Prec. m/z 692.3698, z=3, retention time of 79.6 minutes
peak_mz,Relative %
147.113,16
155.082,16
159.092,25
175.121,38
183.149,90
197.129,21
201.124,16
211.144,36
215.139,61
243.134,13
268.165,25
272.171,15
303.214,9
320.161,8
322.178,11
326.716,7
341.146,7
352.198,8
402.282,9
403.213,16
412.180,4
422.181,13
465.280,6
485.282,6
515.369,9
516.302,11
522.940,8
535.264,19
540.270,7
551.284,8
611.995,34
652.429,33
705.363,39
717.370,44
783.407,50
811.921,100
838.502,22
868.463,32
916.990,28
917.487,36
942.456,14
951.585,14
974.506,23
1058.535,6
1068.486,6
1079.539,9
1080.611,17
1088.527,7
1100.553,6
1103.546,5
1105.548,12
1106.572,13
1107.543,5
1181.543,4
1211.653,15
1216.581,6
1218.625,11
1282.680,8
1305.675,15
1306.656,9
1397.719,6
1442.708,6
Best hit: ELPLGPADAMELADHLVKR
Match probability: 99%
Modified residues: none
Calculated mass: 2074.0881 Da
Mass error: -0.3 ppm
Explained intensity: 60%
Precursor neutral mass: 2074.088 Da
Order taken from the database: E1-L2, P6-A7, A13-D14
Ions assigned:
y1 175.121
y2 303.214
y3 402.282
y4 515.369
y5 652.429
y5++ 326.716
y7 838.502
y8 951.585
y9 1080.611
y10 1211.653
y11 1282.680
y12 1397.719
y14++ 783.407
y15++ 811.921
y16++ 868.463
y17++ 916.990
b2 243.134
b3-H2O 322.178
a2 215.139
GP internal 155.082
LP-CO internal 183.149
LP internal 211.144
PLG internal 268.165
GPAD internal 341.146
PLGPAD internal 551.284
y17++ 13C 917.487

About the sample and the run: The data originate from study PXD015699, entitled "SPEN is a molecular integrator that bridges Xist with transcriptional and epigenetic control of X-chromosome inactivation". Sample origin: Mus musculus. Recorded for this sample: material: nuclear extract; extract: GFP-trap immunoprecipitate. enzyme=trypsin. Instrument: Q Exactive HF-X (fragmentation by HCD).